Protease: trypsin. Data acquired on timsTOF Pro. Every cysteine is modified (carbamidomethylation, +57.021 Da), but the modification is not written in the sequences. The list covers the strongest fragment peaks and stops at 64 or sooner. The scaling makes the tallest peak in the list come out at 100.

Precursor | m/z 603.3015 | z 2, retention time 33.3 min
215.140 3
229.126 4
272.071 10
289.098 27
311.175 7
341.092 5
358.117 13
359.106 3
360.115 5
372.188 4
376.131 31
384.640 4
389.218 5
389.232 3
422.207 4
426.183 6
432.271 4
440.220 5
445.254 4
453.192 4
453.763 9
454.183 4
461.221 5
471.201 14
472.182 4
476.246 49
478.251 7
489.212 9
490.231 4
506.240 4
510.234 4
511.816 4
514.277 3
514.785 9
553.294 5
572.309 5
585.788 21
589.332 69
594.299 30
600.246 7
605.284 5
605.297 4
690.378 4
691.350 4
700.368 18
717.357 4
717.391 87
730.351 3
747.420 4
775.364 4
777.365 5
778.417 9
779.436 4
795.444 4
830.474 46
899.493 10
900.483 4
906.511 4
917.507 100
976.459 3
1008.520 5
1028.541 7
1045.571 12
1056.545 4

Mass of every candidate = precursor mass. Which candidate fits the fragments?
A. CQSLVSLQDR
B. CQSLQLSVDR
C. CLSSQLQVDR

B
Totals of matched b and y ions: 7 for A, 11 for B and 2 for C.

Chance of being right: 99%
Assignments: 272.071 b2-NH3+, 289.098 b2+, 358.117 b3-H2O+, 359.106 b3-NH3+, 372.188 y3-NH3+, 376.131 b3+, 389.218 y3+, 461.221 a4+, 471.201 b4-H2O+, 472.182 b4-NH3+, 476.246 y4+, 489.212 b4+, 514.277 y9-H2O++, 572.309 y5-NH3+, 589.332 y5+, 594.299 precursor-H2O++, 600.246 b5-NH3+, 700.368 y6-NH3+, 717.391 y6+, 730.351 b6+, 830.474 y7+, 899.493 y8-H2O+, 900.483 y8-NH3+, 917.507 y8+, 1028.541 y9-NH3+, 1045.571 y9+